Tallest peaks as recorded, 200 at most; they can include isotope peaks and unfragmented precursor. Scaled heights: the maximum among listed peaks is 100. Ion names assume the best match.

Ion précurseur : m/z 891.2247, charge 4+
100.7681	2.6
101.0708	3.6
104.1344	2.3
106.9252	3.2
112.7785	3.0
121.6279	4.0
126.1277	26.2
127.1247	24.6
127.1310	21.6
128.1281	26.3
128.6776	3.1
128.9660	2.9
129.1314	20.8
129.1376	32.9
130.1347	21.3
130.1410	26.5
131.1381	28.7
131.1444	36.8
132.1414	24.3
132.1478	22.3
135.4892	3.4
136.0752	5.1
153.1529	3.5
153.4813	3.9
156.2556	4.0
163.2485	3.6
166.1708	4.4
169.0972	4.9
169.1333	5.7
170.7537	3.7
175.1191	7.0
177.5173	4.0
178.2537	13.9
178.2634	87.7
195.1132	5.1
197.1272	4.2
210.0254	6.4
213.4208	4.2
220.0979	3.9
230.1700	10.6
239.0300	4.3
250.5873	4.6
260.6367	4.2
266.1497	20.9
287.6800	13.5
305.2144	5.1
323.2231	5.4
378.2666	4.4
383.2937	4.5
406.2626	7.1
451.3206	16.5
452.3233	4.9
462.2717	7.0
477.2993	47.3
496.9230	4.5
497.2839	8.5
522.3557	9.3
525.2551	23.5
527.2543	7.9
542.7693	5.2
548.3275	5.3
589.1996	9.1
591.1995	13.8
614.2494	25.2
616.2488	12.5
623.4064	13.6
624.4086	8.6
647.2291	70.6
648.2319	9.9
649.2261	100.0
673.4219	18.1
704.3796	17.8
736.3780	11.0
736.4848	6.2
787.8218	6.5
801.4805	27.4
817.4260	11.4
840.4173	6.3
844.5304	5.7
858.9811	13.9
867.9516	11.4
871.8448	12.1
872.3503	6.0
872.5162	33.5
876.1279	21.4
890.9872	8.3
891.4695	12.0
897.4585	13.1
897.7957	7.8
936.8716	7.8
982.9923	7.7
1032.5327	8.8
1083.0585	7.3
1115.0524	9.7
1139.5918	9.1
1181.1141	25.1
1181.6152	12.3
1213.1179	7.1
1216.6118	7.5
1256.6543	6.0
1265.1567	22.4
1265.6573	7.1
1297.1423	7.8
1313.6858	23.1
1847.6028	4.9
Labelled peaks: 175.1191 (y1 +R), 497.2839 (y5), 736.3780 (y14²⁺), 1115.0524 (y21²⁺), 1213.1179 (y23²⁺ +PV), 897.4585 (y26³⁺ +PPA), 406.2626 (b1 +[TMTpro]-T), 477.2993 (b2 +A), 673.4219 (b4 +PV), 801.4805 (b5 +Q), 872.5162 (b6 +A), 1139.5918 (y11-NH3), 704.3796 (y14-CH4SO²⁺), 840.4173 (y16-H2O²⁺), 1083.0585 (y21-CH4SO²⁺), 1181.1141 (y23-CH4SO²⁺), 378.2666 (a1), 266.1497 (int APP), 462.2717 (int PPAPV), 101.0708 (Imm-Q), 136.0752 (Imm-Y), 305.2144 (tag ion), 126.1277 (tag reporter), 127.1247 (tag reporter), 127.1310 (tag reporter), 128.1281 (tag reporter), 129.1314 (tag reporter), 129.1376 (tag reporter), 130.1347 (tag reporter), 130.1410 (tag reporter), 131.1381 (tag reporter), 131.1444 (tag reporter), 132.1414 (tag reporter), 132.1478 (tag reporter), 897.7957 (y26³⁺ isotope), 1181.6152 (y23-CH4SO²⁺ isotope)
Matches:
1. [TMTpro]-TAPVQAPPAPVTVTETPEPAM[Oxidation]PSGVYRPPGAR (90%)
Modifications: a TMTpro tag on the N-terminus and oxidation on M21
Theoretical neutral mass: 3560.8622 Da
Share of listed intensity explained: 44%
Bond coverage: 10 of 31
Protein match: Protein CDV3 (Cdv3, Q4VAA2)
Position in protein: 167-198
Measured neutral mass: 3560.870 Da
Stretches of unproven order: P3-V4, P7-A9, P10-V11, T12-E18, P19-R27, P28-A31

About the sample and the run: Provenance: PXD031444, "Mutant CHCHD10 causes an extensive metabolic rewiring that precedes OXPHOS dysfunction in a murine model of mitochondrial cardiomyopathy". The sample is from Mus musculus. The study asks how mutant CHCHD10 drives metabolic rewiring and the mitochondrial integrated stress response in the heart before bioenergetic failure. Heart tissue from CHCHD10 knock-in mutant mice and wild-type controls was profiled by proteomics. Experimental condition: material: heart. Digestion protease: trypsin. Instrument used: Orbitrap Fusion Lumos. Fragmentation used: HCD.